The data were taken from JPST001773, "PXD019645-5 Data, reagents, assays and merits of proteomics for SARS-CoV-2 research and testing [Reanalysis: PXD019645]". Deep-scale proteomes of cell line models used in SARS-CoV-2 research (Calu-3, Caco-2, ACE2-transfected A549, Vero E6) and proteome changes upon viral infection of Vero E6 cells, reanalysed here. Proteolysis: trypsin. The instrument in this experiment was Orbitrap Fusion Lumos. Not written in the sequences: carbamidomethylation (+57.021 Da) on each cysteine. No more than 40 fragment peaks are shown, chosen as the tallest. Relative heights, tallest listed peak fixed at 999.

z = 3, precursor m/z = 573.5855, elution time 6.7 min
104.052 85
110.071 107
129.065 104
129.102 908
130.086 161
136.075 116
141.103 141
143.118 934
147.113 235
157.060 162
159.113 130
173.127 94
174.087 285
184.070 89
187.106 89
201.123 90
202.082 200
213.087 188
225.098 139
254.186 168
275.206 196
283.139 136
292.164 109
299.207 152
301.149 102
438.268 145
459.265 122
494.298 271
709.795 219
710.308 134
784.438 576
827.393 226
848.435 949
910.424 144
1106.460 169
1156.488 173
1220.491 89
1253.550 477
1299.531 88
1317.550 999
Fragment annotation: 147.113 y(1) +K, 275.206 y(2) +K, 438.268 y(3) +Y, 827.393 y(6) +EEM, 1220.491 y(9) +DMM[+15.9949], 1317.550 y(10) +P, 709.795 y(11)++ +T, 202.082 b(2) +NS, 301.149 b(3) +V, 129.102 y(1)-H2O, 130.086 y(1)-NH3, 910.424 y(7)-CH4SO, 1253.550 y(10)-CH4SO, 1299.531 y(10)-H2O, 184.070 b(2)-H2O, 283.139 b(3)-H2O, 174.087 a(2), 104.052 immonium M, 136.075 immonium Y
Peptide call: NSVTPDMM[+15.9949]EEMYKK
P(correct): 60%
Could also be: NSVTPDM[+15.9949]MEEMYKK, 40%
Measured neutral mass: 1717.735 Da